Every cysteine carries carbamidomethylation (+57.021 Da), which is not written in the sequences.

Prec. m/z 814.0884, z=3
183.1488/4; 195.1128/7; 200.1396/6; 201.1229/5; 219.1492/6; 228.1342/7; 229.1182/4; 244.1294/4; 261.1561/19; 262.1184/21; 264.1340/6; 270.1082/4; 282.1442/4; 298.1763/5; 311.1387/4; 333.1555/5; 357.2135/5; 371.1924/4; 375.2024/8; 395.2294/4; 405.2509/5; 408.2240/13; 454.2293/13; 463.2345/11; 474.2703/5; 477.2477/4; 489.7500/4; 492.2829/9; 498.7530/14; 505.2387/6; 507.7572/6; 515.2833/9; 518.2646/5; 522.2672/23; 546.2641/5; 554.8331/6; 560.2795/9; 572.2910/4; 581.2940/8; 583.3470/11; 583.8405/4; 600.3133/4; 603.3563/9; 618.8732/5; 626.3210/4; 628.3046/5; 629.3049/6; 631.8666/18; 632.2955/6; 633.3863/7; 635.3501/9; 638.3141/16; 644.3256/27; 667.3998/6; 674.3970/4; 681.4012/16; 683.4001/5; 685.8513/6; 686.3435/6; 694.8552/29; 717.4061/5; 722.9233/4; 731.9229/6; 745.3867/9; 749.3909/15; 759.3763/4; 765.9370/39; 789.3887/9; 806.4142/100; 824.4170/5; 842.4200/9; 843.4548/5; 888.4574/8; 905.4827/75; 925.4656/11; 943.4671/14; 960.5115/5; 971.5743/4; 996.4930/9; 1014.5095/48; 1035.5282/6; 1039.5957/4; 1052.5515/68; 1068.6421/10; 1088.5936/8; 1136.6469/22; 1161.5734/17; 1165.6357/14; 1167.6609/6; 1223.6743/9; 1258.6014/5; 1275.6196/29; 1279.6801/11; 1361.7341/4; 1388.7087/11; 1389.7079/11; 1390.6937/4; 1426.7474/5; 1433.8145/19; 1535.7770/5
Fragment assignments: {"261.1561": "y2+ +NK", "408.2240": "y3+ +F", "522.2672": "y4+ +N", "635.3501": "y5+ +L", "749.3909": "y6+ +N", "375.2024": "y6++", "806.4142": "y7+ +G", "905.4827": "y8+ +V", "1052.5515": "y9+ +F", "1165.6357": "y10+ +L", "1279.6801": "y11+ +N", "1426.7474": "y12+ +F", "357.2135": "b3+ +KVE", "515.2833": "b5+ +GT", "644.3256": "b6+ +E", "371.1924": "b7++ +P", "842.4200": "b8+ +T", "943.4671": "b9+ +T", "1014.5095": "b10+ +A", "507.7572": "b10++", "1161.5734": "b11+ +F", "581.2940": "b11++", "1275.6196": "b12+ +N", "638.3141": "b12++", "1388.7087": "b13+ +L", "694.8552": "b13++", "1535.7770": "b14+ +F", "244.1294": "y2-NH3+", "505.2387": "y4-NH3+", "789.3887": "y7-NH3+", "888.4574": "y8-NH3+", "1035.5282": "y9-NH3+", "518.2646": "y9-NH3++", "824.4170": "b8-H2O+", "925.4656": "b9-H2O+", "463.2345": "b9-H2O++", "996.4930": "b10-H2O+", "498.7530": "b10-H2O++", "572.2910": "b11-H2O++", "1258.6014": "b12-NH3+", "629.3049": "b12-H2O++", "685.8513": "b13-H2O++", "686.3435": "b13-NH3++", "200.1396": "int NL-CO", "201.1229": "int VE-CO", "228.1342": "int NL", "229.1182": "int VE", "262.1184": "int FN", "333.1555": "int AFN", "474.2703": "int NLFV", "1389.7079": "b13+ 13C"}
Candidates, best first:
- KVEGTEPTTAFNLFVGNLNFNK, firm, 99%
Elemental formula: C111H170N28O34 | Calculated mass: 2439.2434 Da | Matched intensity: 68% | Backbone bonds with an ion: 17 of 21 | Organism: Homo sapiens | Order taken from the database: K1-E3, G4-T5, N21-K22

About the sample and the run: Taxon: Homo sapiens. Fragmented by HCD.